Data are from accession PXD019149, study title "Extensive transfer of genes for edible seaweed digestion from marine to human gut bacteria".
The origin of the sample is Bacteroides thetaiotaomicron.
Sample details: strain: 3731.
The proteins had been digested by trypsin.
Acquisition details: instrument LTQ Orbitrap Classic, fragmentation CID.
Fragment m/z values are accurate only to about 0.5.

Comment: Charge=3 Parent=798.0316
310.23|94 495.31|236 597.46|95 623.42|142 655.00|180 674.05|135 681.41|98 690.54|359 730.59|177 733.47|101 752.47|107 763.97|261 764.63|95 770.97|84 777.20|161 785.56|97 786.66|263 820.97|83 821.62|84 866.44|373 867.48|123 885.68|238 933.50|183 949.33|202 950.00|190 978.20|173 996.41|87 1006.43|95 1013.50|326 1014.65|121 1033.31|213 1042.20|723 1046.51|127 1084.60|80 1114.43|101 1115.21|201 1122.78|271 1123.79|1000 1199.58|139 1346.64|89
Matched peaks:
310.23: y2
495.31: y5
597.46: b11++
623.42: y6
655.00: b12++
674.05: y12++
681.41: b13-H2O++
690.54: b13++
730.59: y13++
733.47: b7
752.47: y7
763.97: b14++
820.97: b15++
866.44: y8
867.48: y8 isotope
885.68: b16++
933.50: b9
949.33: b17++
996.41: y9-NH3
1006.43: b19++
1013.50: y9
1014.65: y9 isotope
1042.20: b20++
1046.51: b10
1084.60: y10
1123.79: b21++
1199.58: y11
1346.64: y12
Hits: {"SM[Oxidation]ADKLAAEIM[Oxidation]DAFNEQGGAYK": "99%"}
Modifications: oxidation on M2 and oxidation on M11
Precursor error: +0.3 ppm
Share of listed intensity explained: 76%
Bonds covered: 13 of 21
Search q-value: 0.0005
From protein: Small ribosomal subunit protein uS7 (rpsG, Q8A473)
Protein positions: 117-138
Species: Bacteroides thetaiotaomicron
Order taken from the database: S1-A7, A8-E9